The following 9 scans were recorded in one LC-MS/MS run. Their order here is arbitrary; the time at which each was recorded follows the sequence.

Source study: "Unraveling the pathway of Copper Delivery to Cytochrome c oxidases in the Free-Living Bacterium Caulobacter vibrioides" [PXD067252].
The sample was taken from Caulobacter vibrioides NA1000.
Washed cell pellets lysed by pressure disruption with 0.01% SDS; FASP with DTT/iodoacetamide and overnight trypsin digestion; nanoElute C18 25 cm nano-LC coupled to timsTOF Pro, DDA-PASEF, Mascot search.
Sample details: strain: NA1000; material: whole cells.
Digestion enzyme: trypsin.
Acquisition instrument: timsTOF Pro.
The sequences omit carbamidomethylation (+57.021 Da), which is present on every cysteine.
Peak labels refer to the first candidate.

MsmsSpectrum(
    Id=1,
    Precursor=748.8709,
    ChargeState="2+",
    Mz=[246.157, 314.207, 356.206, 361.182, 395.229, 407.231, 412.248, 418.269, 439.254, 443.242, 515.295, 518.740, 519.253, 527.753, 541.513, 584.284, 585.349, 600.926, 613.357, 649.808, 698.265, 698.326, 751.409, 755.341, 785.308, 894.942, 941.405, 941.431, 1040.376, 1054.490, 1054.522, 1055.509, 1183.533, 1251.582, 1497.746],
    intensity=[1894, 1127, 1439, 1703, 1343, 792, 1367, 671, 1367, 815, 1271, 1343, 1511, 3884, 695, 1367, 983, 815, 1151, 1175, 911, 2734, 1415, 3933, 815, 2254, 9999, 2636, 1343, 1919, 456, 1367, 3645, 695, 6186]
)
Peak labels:
246.157  y2
361.182  y3
698.326  y6
755.341  y7
941.405  y9
1054.490  y10
527.753  y10²⁺
1183.533  y11
314.207  b3
613.357  b6
1251.582  b12
518.740  y10-H2O²⁺
What it could be:
#1 VTIELGEGAEHDAR (firm)
RT (min): 26.7

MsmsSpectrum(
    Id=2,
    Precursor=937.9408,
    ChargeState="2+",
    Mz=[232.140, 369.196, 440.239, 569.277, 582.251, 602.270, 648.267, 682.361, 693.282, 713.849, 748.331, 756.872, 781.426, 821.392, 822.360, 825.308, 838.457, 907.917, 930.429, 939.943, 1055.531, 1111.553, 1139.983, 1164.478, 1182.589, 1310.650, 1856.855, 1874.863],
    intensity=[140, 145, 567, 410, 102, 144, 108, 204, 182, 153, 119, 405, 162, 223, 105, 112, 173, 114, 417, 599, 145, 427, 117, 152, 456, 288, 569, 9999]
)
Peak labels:
232.140  y2
369.196  y3
440.239  y4
569.277  y5
682.361  y6
781.426  y7
838.457  y8
1111.553  y11
1182.589  y12
1310.650  y13
693.282  b7
822.360  b17²⁺
1874.863  prec
What it could be:
#1 YAESGGQAGDTGVIEAHGR (good)
RT (min): 27.8

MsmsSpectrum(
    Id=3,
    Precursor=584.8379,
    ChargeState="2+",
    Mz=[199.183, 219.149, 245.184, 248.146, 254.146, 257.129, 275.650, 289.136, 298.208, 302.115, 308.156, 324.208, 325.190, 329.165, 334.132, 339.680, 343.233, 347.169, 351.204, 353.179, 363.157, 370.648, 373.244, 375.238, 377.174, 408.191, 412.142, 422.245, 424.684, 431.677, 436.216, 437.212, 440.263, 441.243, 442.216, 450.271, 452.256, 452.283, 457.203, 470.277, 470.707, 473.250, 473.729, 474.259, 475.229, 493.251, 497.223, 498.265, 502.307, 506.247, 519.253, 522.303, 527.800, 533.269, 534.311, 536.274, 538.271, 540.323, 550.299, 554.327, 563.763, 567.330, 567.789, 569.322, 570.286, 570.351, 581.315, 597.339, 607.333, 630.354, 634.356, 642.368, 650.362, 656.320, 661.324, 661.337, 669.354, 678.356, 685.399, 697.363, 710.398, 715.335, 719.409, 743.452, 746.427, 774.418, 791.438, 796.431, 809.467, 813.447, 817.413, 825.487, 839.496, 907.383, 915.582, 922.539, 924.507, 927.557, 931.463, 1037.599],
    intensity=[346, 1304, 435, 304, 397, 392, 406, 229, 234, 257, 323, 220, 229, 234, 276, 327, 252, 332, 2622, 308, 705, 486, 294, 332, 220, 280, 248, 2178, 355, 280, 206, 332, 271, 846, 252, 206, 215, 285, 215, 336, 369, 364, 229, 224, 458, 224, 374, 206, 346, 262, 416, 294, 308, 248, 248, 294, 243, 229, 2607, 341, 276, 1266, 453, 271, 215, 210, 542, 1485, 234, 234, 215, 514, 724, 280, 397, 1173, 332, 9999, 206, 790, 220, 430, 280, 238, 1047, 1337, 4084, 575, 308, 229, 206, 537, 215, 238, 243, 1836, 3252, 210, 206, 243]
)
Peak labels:
245.184  y2
373.244  y3
825.487  y8
922.539  y9
441.243  b4
498.265  b5
597.339  b6
796.431  b8
924.507  b9
650.362  b7-H2O
219.149  a2
470.277  a5
What it could be:
#1 FVPPGVAQQLL (firm)
RT (min): 43.6

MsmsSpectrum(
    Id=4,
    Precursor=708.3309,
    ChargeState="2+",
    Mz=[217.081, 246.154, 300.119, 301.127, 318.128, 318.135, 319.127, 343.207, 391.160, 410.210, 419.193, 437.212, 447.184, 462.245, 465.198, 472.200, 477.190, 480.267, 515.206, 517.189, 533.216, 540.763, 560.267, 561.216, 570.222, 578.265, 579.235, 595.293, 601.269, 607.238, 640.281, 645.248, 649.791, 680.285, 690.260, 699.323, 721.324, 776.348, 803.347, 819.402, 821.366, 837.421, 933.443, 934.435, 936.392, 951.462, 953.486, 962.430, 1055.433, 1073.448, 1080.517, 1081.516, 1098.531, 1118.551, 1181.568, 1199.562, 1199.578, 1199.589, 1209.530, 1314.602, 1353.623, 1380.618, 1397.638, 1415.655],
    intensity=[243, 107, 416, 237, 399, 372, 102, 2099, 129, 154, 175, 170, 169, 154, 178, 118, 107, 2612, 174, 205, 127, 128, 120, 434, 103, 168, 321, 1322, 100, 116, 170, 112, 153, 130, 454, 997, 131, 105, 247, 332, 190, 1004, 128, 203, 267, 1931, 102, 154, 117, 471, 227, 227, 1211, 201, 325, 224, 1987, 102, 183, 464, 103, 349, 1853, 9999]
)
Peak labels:
246.154  y2
343.207  y3
480.267  y4
595.293  y5
837.421  y7
951.462  y8
1098.531  y9
1199.578  y10
1314.602  y11
217.081  b2
318.128  b3
465.198  b4
579.235  b5
821.366  b7
936.392  b8
1073.448  b9
578.265  y5-NH3
819.402  y7-H2O
410.210  y7-H2O²⁺
933.443  y8-H2O
934.435  y8-NH3
1080.517  y9-H2O
540.763  y9-H2O²⁺
1181.568  y10-H2O
300.119  b3-H2O
447.184  b4-H2O
803.347  b7-H2O
1055.433  b9-H2O
699.323  prec-H2O²⁺
1415.655  prec
391.160  internal FNE
472.200  internal NELD
1081.516  y9-H2O 13C
What it could be:
#1 TDTFNELDHPAR (firm)
RT (min): 24.9

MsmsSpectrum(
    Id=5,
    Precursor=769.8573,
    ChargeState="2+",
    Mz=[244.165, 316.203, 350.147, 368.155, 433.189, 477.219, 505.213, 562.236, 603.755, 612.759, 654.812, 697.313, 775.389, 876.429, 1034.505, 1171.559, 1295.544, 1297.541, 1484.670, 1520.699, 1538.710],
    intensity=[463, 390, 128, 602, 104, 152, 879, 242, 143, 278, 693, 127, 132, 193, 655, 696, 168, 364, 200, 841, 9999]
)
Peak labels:
244.165  y2
876.429  y8
1034.505  y10
1171.559  y11
654.812  y12²⁺
368.155  b3
505.213  b4
562.236  b5
612.759  b11²⁺
1295.544  b12
350.147  b3-H2O
603.755  b11-H2O²⁺
477.219  a4
1538.710  prec
433.189  internal TTET
What it could be:
#1 TEHHGTTETTEAPK (firm)
RT (min): 11.1

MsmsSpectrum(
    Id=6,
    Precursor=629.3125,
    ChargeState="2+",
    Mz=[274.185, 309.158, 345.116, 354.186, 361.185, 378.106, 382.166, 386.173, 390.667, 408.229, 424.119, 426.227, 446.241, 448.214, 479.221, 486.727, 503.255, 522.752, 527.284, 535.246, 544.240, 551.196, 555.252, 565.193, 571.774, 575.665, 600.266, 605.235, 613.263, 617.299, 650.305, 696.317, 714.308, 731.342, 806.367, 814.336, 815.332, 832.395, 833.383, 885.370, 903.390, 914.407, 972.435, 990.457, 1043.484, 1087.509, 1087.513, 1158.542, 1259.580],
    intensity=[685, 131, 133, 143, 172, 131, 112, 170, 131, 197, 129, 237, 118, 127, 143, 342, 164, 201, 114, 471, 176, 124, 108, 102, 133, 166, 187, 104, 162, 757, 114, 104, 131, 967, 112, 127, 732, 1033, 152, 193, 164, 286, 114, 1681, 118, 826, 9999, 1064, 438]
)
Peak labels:
274.185  y2
503.255  y4
617.299  y5
731.342  y6
832.395  y7
990.457  y9
1087.513  y10
1158.542  y11
426.227  b5
527.284  b6
600.266  y5-NH3
714.308  y6-NH3
972.435  y9-H2O
486.727  y9-H2O²⁺
535.246  y10-H2O²⁺
408.229  b5-H2O
What it could be:
#1 VAPSATNNNDVR (firm)
RT (min): 14.4

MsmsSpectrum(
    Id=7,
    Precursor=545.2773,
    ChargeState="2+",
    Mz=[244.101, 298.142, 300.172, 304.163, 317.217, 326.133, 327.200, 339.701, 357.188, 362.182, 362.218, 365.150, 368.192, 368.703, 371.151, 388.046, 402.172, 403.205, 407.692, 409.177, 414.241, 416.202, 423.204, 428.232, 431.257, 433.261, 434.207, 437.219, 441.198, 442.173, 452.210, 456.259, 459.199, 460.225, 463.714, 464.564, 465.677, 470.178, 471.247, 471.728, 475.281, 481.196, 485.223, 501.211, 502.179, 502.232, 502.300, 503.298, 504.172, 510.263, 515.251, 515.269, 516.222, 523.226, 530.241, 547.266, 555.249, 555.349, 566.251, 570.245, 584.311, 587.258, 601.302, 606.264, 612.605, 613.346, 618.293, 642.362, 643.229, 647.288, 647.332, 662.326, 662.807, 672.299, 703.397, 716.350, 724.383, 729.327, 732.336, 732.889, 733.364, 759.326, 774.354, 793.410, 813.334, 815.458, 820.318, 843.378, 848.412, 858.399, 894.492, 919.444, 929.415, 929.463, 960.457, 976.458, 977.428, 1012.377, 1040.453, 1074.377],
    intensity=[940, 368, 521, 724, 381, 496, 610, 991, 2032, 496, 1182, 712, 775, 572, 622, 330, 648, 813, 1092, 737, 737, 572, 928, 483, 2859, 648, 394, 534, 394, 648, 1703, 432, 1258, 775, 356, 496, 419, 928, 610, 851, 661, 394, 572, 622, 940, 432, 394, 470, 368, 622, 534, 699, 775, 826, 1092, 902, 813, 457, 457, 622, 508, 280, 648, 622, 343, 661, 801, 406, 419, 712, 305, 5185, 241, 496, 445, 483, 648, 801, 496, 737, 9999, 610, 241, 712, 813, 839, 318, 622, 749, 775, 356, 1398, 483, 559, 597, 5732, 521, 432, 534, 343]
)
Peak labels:
317.217  y3
431.257  y4
502.300  y5
662.326  y6
733.364  y7
919.444  y8
460.225  y8²⁺
976.458  y9
357.188  b3
428.232  b4
414.241  y4-NH3
716.350  y7-NH3
570.245  b5-H2O
459.199  internal CANL
What it could be:
#1 LGWACANLGK (firm)
RT (min): 32.6

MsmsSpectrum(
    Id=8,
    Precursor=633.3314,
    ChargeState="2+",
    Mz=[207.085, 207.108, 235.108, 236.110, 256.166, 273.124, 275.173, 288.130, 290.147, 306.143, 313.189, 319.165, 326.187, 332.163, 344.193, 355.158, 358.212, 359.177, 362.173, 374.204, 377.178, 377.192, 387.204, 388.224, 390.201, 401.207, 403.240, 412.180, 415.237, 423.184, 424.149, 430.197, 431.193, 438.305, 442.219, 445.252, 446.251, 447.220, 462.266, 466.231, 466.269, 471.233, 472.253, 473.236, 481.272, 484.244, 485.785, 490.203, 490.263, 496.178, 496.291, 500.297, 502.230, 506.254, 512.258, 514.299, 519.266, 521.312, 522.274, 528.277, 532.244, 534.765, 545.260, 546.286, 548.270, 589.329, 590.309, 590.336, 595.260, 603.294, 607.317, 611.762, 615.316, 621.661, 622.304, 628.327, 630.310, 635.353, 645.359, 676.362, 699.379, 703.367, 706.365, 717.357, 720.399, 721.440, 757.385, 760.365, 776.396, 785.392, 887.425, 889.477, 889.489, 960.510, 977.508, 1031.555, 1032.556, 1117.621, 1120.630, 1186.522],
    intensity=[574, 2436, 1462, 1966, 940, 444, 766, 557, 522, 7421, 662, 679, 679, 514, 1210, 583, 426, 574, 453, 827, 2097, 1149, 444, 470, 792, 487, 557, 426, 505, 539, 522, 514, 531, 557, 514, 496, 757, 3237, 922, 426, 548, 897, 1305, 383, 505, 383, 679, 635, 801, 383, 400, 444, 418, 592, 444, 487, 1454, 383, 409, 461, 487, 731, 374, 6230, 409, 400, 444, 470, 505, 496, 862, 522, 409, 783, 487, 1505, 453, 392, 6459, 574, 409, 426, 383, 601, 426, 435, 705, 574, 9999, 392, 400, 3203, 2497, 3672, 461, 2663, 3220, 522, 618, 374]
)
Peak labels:
275.173  y2
390.201  y3
447.220  y4
546.286  y5
645.359  y6
776.396  y7
889.477  y8
445.252  y8²⁺
960.510  y9
1031.555  y10
235.108  b2
306.143  b3
377.178  b4
490.263  b5
430.197  y4-NH3
528.277  y5-H2O
628.327  y6-NH3
288.130  b3-H2O
359.177  b4-H2O
472.253  b5-H2O
603.294  b6-H2O
256.166  internal AAL
387.204  internal AALM
415.237  internal ALMV
1032.556  y10 13C
What it could be:
#1 SFAALMVVGDQK (firm)
RT (min): 38.7

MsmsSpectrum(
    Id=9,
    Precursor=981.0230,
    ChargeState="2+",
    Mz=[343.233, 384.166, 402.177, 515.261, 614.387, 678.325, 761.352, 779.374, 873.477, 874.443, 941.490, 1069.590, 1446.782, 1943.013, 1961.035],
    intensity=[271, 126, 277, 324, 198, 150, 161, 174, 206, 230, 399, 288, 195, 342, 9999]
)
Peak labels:
343.233  y3
614.387  y6
941.490  y9
1069.590  y10
1446.782  y13
873.477  y15²⁺
402.177  b3
515.261  b4
678.325  b5
779.374  b6
384.166  b3-H2O
874.443  b7-H2O
1961.035  prec
What it could be:
#1 NTWLYTIKPDDISAPVK (firm)
RT (min): 42.1